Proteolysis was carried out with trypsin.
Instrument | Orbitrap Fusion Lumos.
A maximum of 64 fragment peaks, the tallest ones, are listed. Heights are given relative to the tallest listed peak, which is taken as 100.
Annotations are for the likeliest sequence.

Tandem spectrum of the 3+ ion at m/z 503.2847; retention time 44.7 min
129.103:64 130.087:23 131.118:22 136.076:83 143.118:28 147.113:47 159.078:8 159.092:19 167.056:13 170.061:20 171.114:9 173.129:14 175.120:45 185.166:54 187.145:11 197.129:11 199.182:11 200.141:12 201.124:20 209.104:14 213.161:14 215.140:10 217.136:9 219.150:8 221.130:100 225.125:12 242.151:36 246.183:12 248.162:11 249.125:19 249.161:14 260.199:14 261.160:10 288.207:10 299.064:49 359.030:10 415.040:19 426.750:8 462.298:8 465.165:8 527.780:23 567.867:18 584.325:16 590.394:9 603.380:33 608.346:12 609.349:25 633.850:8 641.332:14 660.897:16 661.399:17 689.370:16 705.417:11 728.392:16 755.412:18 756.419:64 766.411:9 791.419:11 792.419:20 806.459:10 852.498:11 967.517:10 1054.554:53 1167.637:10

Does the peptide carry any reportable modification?
Negative.

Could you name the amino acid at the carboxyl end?
That is lysine (K).

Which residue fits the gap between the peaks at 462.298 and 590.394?
A residue mass of 128.095, that of lysine (K), matches the observed gap of 128.096.

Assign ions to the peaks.
y1 = 147.113, y2 = 248.162, y4 = 462.298, y5 = 590.394, y6 = 705.417, y7 = 852.498, y7 2+ = 426.750, y8 = 967.517, y9 = 1054.554, y9 2+ = 527.780, y10 = 1167.637, y10 2+ = 584.325, y11 2+ = 633.850, b2 = 242.151, y1-H2O = 129.103, y1-NH3 = 130.087, y12-NH3 2+ = 689.370, b2-NH3 = 225.125, internal-SDFD = 465.165

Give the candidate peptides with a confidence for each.
LQVISDFDKTLTK
Certainty: secure

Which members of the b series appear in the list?
b2.

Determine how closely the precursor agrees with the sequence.
m/z calculated: 503.2837. Resulting error: +1.9 ppm.

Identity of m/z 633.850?
m/z 633.850 is labelled y11 2+, which refers to the last 11 residues (VISDFDKTLTK), charge 2+.